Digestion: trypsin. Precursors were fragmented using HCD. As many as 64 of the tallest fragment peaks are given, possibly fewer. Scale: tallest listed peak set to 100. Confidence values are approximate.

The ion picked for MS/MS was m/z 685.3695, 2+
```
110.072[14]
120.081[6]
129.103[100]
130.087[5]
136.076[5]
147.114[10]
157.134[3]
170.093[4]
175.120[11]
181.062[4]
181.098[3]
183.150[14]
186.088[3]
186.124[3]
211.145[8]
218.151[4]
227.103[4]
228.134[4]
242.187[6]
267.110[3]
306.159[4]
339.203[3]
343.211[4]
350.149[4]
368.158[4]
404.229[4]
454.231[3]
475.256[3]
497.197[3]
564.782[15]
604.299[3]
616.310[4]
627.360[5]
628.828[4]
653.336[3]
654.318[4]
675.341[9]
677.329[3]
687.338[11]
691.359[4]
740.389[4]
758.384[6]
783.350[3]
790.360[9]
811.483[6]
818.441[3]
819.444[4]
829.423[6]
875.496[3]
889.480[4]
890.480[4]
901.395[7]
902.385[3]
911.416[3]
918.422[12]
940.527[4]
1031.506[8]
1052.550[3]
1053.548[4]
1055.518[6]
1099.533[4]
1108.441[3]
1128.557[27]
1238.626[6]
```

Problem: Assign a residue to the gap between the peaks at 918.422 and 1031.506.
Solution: The spacing comes out at 113.084. That corresponds to leucine or isoleucine (L/I), residue mass 113.084.

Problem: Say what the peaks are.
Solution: 147.11 y1+, 218.15 y2+, 475.26 y4+, 604.30 y5+, 675.34 y6+, 790.36 y7+, 918.42 y8+, 1031.51 y9+, 1128.56 y10+, 564.78 y10++, 628.83 y11++, 242.19 b2+, 129.10 y1-H2O+, 130.09 y1-NH3+, 901.40 y8-NH3+, 1238.63 y11-H2O+, 339.20 b6-H2O++, 454.23 internal PLQD

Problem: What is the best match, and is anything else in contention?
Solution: LKPLQDAEEQAK
Probability correct: 99%